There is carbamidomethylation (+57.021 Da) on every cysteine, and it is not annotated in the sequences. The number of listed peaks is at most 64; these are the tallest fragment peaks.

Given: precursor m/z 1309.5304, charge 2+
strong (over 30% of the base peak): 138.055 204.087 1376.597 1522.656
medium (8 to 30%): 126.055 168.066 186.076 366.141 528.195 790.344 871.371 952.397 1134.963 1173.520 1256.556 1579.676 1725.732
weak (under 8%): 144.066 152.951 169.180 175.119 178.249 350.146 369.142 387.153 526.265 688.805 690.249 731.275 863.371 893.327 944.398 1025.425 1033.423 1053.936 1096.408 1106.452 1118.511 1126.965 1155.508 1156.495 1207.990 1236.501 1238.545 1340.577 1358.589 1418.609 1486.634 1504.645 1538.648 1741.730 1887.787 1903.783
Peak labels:
| m/z | ion |
|---|---|
| 175.119 | y1+ |
| 526.265 | y4+ |
| 387.153 | b3+ |
| 369.142 | b3-H2O+ |
| 138.055 | HexNAc fragment oxonium |
| 144.066 | HexNAc fragment oxonium |
| 168.066 | HexNAc-2H2O oxonium |
| 186.076 | HexNAc-H2O oxonium |
| 204.087 | HexNAc oxonium |
| 366.141 | HexHexNAc oxonium |
| 528.195 | Hex2HexNAc oxonium |
| 688.805 | Y1++ |
| 790.344 | Y2++ |
| 863.371 | Y2+Fuc++ |
| 871.371 | Y3++ |
| 952.397 | Y4++ |
| 1033.423 | Y5++ |
| 1173.520 | Y0+ |
| 1376.597 | Y1+ |
| 1522.656 | Y1+Fuc+ |
| 1579.676 | Y2+ |
| 1725.732 | Y2+Fuc+ |
| 1741.730 | Y3+ |
| 1903.783 | Y4+ |
Possible peptides:
#1 EEQFN(+1444.53)STYR: 90%
Monoisotopic mass: 2617.0437 Da
Mass error: +1.0 ppm
Share of listed intensity explained: 77%
Protein's organism: Homo sapiens

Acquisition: The biological material was derived from Homo sapiens. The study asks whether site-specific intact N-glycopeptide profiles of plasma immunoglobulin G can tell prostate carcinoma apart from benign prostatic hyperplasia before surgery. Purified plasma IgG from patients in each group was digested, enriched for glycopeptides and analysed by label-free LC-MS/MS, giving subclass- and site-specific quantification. The sample: material: blood plasma, purified IgG; clinical group: prostate carcinoma; extract: HILIC N-glycopeptide enrichment. Digestion: trypsin. The peptide ions were fragmented by HCD; the mass spectrometer was Orbitrap Fusion Lumos.